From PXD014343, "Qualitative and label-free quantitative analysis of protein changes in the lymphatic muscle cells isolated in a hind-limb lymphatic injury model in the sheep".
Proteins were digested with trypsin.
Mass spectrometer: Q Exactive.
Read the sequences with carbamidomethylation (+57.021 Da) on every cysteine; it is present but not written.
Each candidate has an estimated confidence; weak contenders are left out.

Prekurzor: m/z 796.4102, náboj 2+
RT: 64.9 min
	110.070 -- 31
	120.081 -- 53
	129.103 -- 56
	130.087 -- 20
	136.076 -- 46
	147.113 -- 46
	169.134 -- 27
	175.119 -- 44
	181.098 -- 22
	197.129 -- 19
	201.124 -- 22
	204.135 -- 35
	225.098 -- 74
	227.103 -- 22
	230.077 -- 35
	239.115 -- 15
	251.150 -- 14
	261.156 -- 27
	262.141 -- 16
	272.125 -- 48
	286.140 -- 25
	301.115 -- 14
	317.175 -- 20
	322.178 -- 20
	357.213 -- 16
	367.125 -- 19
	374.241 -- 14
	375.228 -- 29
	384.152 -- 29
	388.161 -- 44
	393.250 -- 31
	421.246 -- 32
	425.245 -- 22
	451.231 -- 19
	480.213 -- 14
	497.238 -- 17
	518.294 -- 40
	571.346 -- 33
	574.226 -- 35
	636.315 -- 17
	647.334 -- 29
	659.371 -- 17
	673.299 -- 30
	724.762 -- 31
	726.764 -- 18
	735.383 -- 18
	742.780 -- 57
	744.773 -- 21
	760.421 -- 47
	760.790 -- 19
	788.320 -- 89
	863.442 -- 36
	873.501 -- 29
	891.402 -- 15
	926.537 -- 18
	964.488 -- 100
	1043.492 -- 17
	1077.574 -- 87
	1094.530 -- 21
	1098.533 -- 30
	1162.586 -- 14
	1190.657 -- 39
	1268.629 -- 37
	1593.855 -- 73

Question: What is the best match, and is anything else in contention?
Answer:
1. DNATLLTQVQTTMR | 99%

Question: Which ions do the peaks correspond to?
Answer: 964.488: y8, 1077.574: y9, 175.119: y1, 1190.657: y10, 863.442: y7, 230.077: b2, 384.152: b4-H2O, 735.383: y6, 497.238: b5-H2O, 636.315: y5, 301.115: b3
Another precursor seems to contribute: SHYADVDPENQNFLLESNLGK [z=3] - 147.113: y1, 204.135: y2, 225.098: b2, 388.161: b3, 518.294: y5, 574.226: b5, 647.334: y6, 673.299: b6, 760.421: y7, 788.320: b7, 873.501: y8